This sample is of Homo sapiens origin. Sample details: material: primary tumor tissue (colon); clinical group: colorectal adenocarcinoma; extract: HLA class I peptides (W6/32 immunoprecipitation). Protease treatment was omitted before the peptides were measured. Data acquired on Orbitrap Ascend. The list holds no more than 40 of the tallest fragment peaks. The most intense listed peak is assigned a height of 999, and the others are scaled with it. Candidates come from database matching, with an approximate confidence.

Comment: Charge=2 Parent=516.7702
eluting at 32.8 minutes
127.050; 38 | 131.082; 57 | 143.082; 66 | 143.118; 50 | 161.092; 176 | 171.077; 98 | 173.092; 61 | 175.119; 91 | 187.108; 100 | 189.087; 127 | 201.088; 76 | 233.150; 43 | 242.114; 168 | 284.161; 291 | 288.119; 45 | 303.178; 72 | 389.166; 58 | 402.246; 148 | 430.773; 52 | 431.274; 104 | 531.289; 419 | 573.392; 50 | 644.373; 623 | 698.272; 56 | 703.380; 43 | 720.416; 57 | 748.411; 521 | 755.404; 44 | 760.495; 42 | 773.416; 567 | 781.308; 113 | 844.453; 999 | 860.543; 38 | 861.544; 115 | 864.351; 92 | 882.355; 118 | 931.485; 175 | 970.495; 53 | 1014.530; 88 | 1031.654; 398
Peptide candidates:
#1 TSAELEVQR [very high]
Modified residues: none | Theoretical neutral mass: 1031.5247 Da | Precursor error: +1.1 ppm | Intensity explained: 60% | Bond coverage: 8 of 8
Peak identities:
127.050; 38 "unknown" | 131.082; 57 "unknown" | 143.082; 66 "unknown" | 143.118; 50 "unknown" | 161.092; 176 "a2" | 171.077; 98 "b2-H2O" | 173.092; 61 "internal AE-CO" | 175.119; 91 "y1" | 187.108; 100 "unknown" | 189.087; 127 "b2" | 201.088; 76 "internal AE" | 233.150; 43 "unknown" | 242.114; 168 "b3-H2O" | 284.161; 291 "unknown" | 288.119; 45 "internal SAE" | 303.178; 72 "y2" | 389.166; 58 "b4" | 402.246; 148 "y3" | 430.773; 52 "unknown" | 431.274; 104 "unknown" | 531.289; 419 "y4" | 573.392; 50 "unknown" | 644.373; 623 "y5" | 698.272; 56 "unknown" | 703.380; 43 "unknown" | 720.416; 57 "unknown" | 748.411; 521 "unknown" | 755.404; 44 "y6-H2O" | 760.495; 42 "unknown" | 773.416; 567 "y6" | 781.308; 113 "unknown" | 844.453; 999 "y7" | 860.543; 38 "unknown" | 861.544; 115 "unknown" | 864.351; 92 "unknown" | 882.355; 118 "unknown" | 931.485; 175 "y8" | 970.495; 53 "unknown" | 1014.530; 88 "unknown" | 1031.654; 398 "unknown"